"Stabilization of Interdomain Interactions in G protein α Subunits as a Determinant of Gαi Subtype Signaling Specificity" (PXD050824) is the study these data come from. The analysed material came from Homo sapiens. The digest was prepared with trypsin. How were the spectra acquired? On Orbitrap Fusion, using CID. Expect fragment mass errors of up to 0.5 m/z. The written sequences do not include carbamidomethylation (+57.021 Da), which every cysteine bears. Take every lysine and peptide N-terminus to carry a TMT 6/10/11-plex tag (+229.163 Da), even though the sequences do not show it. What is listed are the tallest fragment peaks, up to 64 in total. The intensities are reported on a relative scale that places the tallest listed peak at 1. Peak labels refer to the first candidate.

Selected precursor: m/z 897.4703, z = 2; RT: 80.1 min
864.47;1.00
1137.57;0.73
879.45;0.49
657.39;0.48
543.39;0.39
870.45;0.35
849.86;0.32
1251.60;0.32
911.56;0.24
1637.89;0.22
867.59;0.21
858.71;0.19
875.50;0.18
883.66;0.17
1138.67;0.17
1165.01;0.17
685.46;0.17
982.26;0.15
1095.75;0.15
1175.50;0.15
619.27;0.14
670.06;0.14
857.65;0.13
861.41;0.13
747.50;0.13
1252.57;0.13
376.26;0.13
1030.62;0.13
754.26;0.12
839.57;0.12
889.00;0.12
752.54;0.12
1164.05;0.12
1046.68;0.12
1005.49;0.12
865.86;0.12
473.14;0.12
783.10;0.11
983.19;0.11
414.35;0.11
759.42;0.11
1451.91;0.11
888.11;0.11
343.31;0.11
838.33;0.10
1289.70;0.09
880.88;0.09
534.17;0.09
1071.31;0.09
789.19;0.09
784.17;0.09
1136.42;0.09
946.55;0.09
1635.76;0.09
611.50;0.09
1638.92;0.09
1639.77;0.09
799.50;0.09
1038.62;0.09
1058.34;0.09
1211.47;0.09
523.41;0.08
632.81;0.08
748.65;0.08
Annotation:
mz,ion
376.26,y1 +K
619.27,y3 +NE
911.56,y5 +YE
1137.57,y7 +PE
1251.60,y8 +N
1451.91,y10 +AE
343.31,b1 +L
414.35,b2 +A
543.39,b3 +E
657.39,b4 +N
754.26,b5 +P
883.66,b6 +E
1046.68,b7 +Y
1175.50,b8 +E
1289.70,b9 +N
1138.67,y7 isotope
1252.57,y8 isotope
Putative peptide: LAENPEYENEK
ID confidence: 99%
PTMs: only the fixed ones | Molecular formula: C73[13C]8H126N16[15N]2O27 | Share of listed intensity explained: 34% | Protein match: Interferon-induced helicase C domain-containing protein 1 (IFIH1, Q9BYX4) | Protein positions: 690-700